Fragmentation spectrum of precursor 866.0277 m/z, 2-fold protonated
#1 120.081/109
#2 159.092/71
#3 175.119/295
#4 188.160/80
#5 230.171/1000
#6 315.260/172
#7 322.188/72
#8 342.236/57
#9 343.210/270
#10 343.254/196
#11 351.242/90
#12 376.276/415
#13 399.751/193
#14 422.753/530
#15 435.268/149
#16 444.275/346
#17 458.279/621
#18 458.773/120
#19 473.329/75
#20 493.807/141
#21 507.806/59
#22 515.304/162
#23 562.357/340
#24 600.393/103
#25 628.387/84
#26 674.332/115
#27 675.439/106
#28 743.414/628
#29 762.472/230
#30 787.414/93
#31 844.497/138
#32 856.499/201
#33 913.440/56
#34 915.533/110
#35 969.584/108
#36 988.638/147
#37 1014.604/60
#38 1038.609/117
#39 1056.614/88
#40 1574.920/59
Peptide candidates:
* [TMT6plex]-LDGLDLISIWK[TMT6plex]	very strong, 99%
PTMs: a TMT 6/10/11-plex tag on the N-terminus and a TMT 6/10/11-plex tag on K11
Molecular formula: C76[13C]8H137N15[15N]2O21
Calculated mass: 1730.0384 Da
Cleavages seen: 10 of 10
Order taken from the database: none
Assigned peaks:
* 376.276 = y1
* 562.357 = y2
* 675.439 = y3
* 762.472 = y4
* 988.638 = y6
* 343.254 = b1
* 458.279 = b2
* 515.304 = b3
* 628.387 = b4
* 743.414 = b5
* 856.499 = b6
* 969.584 = b7
* 1056.614 = b8
* 1038.609 = b8-H2O
* 315.260 = a1
* 600.393 = a4
* 159.092 = imm. W
* 230.171 = whole tag

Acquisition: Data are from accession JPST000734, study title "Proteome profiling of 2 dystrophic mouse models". The sample material stems from Mus musculus. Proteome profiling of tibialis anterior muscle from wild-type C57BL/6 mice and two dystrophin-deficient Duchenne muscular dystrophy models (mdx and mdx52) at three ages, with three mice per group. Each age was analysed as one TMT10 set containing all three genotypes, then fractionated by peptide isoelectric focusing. Digest: trypsin. Note that the data were acquired on Q Exactive with HCD fragmentation.